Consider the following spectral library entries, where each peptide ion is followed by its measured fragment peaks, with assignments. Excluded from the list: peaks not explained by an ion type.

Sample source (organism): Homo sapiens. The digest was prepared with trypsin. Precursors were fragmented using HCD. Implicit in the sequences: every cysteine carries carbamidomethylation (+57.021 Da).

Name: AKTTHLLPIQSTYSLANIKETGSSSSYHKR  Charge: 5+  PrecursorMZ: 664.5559
m/z: 326.6923, intensity: 0.07, label: b6²⁺
m/z: 339.2020, intensity: 0.22, label: int. PIQ
m/z: 383.2330, intensity: 0.20, label: b7²⁺
m/z: 431.7602, intensity: 0.53, label: b8²⁺
m/z: 488.3045, intensity: 0.34, label: b9²⁺
m/z: 539.2927, intensity: 0.08, label: b5
m/z: 552.3332, intensity: 0.29, label: b10²⁺
m/z: 552.8372, intensity: 0.31, label: b10²⁺ M+1
m/z: 555.2726, intensity: 0.07, label: y10²⁺
m/z: 555.6212, intensity: 0.07, label: y15³⁺
m/z: 593.3066, intensity: 0.19, label: y16³⁺
m/z: 619.7892, intensity: 0.10, label: y11²⁺
m/z: 622.3213, intensity: 0.43, label: y17³⁺
m/z: 646.3628, intensity: 0.23, label: b12²⁺
m/z: 652.3772, intensity: 0.30, label: b6
m/z: 661.1465, intensity: 0.20, label: precursor-NH3⁵⁺
m/z: 676.6749, intensity: 0.59, label: y18³⁺
m/z: 683.8362, intensity: 0.28, label: y12²⁺
m/z: 710.3577, intensity: 0.22, label: y19³⁺
m/z: 710.6958, intensity: 0.35, label: y19³⁺ M+1
m/z: 739.3703, intensity: 0.65, label: y20³⁺
m/z: 765.4623, intensity: 1.00, label: b7
m/z: 782.0549, intensity: 0.18, label: y21³⁺
m/z: 782.3851, intensity: 0.38, label: y21³⁺ M+1
m/z: 797.4003, intensity: 0.22, label: y14²⁺
m/z: 832.9199, intensity: 0.47, label: y15²⁺
m/z: 846.4200, intensity: 0.10, label: y7-H2O
m/z: 852.1008, intensity: 0.34, label: y23³⁺
m/z: 864.4368, intensity: 0.07, label: y7
m/z: 889.4598, intensity: 0.24, label: y16²⁺
m/z: 932.9793, intensity: 0.53, label: y17²⁺
m/z: 975.5963, intensity: 0.28, label: b9
m/z: 1008.4895, intensity: 0.08, label: y9
m/z: 1014.5125, intensity: 0.10, label: y18²⁺
m/z: 1065.0343, intensity: 0.21, label: y19²⁺
m/z: 1103.6495, intensity: 0.07, label: b10
m/z: 1108.5533, intensity: 0.26, label: y20²⁺
m/z: 1238.5785, intensity: 0.08, label: y11
Match probability: 0.99

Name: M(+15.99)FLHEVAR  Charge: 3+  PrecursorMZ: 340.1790
m/z: 110.0725, intensity: 0.42, label: imm H
m/z: 112.0876, intensity: 0.02, label: imm R-NH3
m/z: 120.0820, intensity: 0.19, label: imm F
m/z: 158.0935, intensity: 0.04, label: y1-NH3
m/z: 171.1147, intensity: 0.03, label: int. VA
m/z: 175.1205, intensity: 0.63, label: y1
m/z: 223.1580, intensity: 0.04, label: int. LH-CO
m/z: 229.1310, intensity: 0.05, label: y2-NH3
m/z: 231.1144, intensity: 0.03, label: b2-CH4SO
m/z: 246.1581, intensity: 0.90, label: y2
m/z: 251.1523, intensity: 0.17, label: int. LH
m/z: 306.1692, intensity: 0.77, label: y5²⁺
m/z: 318.8459, intensity: 0.96, label: precursor-CH4SO³⁺
m/z: 334.5021, intensity: 0.06, label: precursor-NH3³⁺
m/z: 344.2002, intensity: 0.18, label: b3-CH4SO
m/z: 345.2278, intensity: 0.77, label: y3
m/z: 362.7118, intensity: 0.31, label: y6²⁺
m/z: 436.2487, intensity: 0.04, label: y7²⁺
m/z: 456.2597, intensity: 0.12, label: y4-H2O
m/z: 474.2707, intensity: 1.00, label: y4
m/z: 481.2594, intensity: 0.33, label: b4-CH4SO
m/z: 611.3325, intensity: 0.23, label: y5
Match probability: 0.99